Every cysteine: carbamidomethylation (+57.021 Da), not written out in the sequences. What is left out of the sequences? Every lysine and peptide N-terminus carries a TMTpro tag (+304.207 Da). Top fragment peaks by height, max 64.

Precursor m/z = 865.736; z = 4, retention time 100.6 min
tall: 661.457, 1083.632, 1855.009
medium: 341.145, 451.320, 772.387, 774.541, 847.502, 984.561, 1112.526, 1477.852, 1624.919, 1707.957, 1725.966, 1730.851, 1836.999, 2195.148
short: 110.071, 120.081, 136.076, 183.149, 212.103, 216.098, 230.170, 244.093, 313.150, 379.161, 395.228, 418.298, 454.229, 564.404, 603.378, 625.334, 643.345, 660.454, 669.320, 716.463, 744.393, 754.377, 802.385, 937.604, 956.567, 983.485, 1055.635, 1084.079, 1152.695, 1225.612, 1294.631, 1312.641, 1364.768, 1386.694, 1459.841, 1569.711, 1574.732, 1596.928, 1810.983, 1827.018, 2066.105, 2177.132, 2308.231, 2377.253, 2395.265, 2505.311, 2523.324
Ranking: {"IANLMHVPPSLFTEPNEISQYLPIK": "secure"}
Formula: C148[13C]14H257N33[15N]4O43S; Calculated monoisotopic mass: 3458.9133 Da; Matched intensity: 84%; Precursor neutral mass: 3458.915 Da
Fragment matches: 451.320 -> y1, 564.404 -> y2, 661.457 -> y3, 774.541 -> y4, 937.604 -> y5, 1152.695 -> y7, 418.298 -> b1, 603.378 -> b3, 716.463 -> b4, 847.502 -> b5, 984.561 -> b6, 1083.632 -> b7, 1364.768 -> b10, 1477.852 -> b11, 1624.919 -> b12, 1725.966 -> b13, 1855.009 -> b14, 2066.105 -> b16, 2195.148 -> b17, 2308.231 -> b18, 2395.265 -> b19, 2523.324 -> b20, 1459.841 -> b11-H2O, 1707.957 -> b13-H2O, 1836.999 -> b14-H2O, 2177.132 -> b17-H2O, 2505.311 -> b20-H2O, 956.567 -> a6, 1055.635 -> a7, 1596.928 -> a12, 1827.018 -> a14, 212.103 -> int PN, 216.098 -> int SQ, 244.093 -> int NE, 341.145 -> int EPN, 379.161 -> int SQY, 395.228 -> int PPSL, 454.229 -> int PNEI, 643.345 -> int PPSLFT, 669.320 -> int PNEISQ, 110.071 -> imm(H), 120.081 -> imm(F), 136.076 -> imm(Y)

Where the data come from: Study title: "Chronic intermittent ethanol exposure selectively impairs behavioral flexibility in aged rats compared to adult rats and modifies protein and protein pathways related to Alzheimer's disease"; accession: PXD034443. This sample is of Rattus norvegicus origin. Sample conditions: material: hippocampus; time: young adult (8 weeks old at start); tmt mix: ethanol gavage and water gavage rats; fraction: 18. Digestion protease: trypsin. Analysis was carried out on Q Exactive HF.